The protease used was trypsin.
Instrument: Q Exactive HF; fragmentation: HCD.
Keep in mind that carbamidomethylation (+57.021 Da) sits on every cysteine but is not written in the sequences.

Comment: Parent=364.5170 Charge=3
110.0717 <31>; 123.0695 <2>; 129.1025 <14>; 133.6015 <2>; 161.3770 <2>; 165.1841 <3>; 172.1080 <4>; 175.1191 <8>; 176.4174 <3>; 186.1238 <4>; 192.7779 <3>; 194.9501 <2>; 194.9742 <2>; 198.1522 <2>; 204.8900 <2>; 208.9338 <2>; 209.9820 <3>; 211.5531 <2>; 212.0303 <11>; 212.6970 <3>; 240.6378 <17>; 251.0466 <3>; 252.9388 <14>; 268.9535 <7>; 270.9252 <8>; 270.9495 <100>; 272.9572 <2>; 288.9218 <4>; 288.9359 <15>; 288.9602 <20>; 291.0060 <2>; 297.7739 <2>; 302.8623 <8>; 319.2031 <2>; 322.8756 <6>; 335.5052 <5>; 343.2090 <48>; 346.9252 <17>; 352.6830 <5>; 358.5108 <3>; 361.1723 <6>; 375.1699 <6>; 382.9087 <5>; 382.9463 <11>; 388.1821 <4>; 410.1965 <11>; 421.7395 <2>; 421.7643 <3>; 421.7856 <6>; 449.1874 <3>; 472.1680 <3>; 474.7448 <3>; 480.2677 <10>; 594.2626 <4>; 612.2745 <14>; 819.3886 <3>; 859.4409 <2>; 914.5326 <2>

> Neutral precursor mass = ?
1090.529 Da; that is (m/z − 1.00728) times 3.

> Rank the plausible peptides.
SGKDSHHPAR (prob. 98%)

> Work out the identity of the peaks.
y1 (175.1191), y3 (343.2090), y3^2+ (172.1080), y4 (480.2677), y4^2+ (240.6378), y6^2+ (352.6830), y7 (819.3886), y7^2+ (410.1965), y9^3+ (335.5052), b4 (388.1821), b6 (612.2745), b7^2+ (375.1699), b6-H2O (594.2626), prec-H2O^3+ (358.5108), imm. H (110.0717)